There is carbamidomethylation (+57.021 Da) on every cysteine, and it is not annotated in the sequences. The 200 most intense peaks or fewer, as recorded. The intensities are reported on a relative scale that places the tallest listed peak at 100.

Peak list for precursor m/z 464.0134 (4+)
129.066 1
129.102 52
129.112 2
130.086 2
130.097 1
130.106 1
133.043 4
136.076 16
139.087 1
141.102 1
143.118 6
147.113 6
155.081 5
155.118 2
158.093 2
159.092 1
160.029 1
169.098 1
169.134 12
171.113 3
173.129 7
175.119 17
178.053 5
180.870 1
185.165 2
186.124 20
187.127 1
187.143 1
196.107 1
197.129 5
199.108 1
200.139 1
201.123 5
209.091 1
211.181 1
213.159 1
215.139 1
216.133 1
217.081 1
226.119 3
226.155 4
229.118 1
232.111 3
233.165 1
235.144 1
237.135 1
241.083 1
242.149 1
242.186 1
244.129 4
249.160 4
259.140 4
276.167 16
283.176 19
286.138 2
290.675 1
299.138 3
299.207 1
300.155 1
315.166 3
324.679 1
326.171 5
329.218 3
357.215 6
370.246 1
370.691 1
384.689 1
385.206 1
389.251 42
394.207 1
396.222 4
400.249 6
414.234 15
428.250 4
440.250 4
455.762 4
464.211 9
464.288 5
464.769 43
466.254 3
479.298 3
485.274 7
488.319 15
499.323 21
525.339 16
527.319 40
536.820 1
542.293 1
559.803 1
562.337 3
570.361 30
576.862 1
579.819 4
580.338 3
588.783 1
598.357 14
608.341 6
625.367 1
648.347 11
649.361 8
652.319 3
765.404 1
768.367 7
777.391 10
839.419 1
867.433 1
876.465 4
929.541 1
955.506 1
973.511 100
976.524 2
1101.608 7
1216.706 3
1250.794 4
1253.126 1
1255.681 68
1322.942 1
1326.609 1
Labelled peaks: 175.119 (y1) | 276.167 (y2) | 389.251 (y3) | 488.319 (y4) | 648.347 (y5) | 324.679 (y5²⁺) | 777.391 (y6) | 876.465 (y7) | 973.511 (y8) | 1101.608 (y9) | 579.819 (y10²⁺) | 1255.681 (y11) | 171.113 (b2) | 299.207 (b3) | 414.234 (b4) | 527.319 (b5) | 598.357 (b6) | 158.093 (y1-NH3) | 259.140 (y2-NH3) | 186.124 (y3-H2O²⁺) | 955.506 (y8-H2O) | 141.102 (b3-H2O²⁺) | 396.222 (b4-H2O) | 199.108 (b4-NH3²⁺) | 290.675 (b6-H2O²⁺) | 143.118 (a2) | 499.323 (a5) | 570.361 (a6) | 155.081 (PG internal) | 169.098 (AP internal) | 169.134 (PV-CO internal) | 185.165 (VI-CO internal) | 187.143 (IT-CO internal) | 197.129 (PV internal) | 201.123 (DI-CO internal) | 213.159 (VI internal) | 215.139 (IT internal) | 216.133 (KD-CO internal) | 226.119 (APG internal) | 226.155 (KP internal) | 229.118 (DI internal) | 242.186 (LK internal) | 244.129 (KD internal) | 283.176 (PGK internal) | 300.155 (DIA internal) | 326.171 (PVE internal) | 357.215 (LKD internal) | 428.250 (KDIA internal) | 479.298 (PGKPV internal) | 608.341 (PGKPVE internal) | 129.112 (Imm-R) | 133.043 (Imm-C(cam))
What it could be: {"GLKDIAPGKPVECVITR": 0.99}
Precursor error: +0.2 ppm
Matched intensity: 67%
Backbone bonds with an ion: 15 of 16
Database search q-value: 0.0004
Protein: aconitate hydratase (NEMVEDRAFT_v1g179073, A7RKR4)
Protein positions: 631-647
Taxon: Nematostella vectensis
Observed mass: 1852.024 Da
Order taken from the database: G1-L2

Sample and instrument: Organism(s): Nematostella vectensis. The protease used was trypsin. MS/MS acquired on Q Exactive. Fragment peaks have been charge-reduced to 1+ wherever their charge could be determined.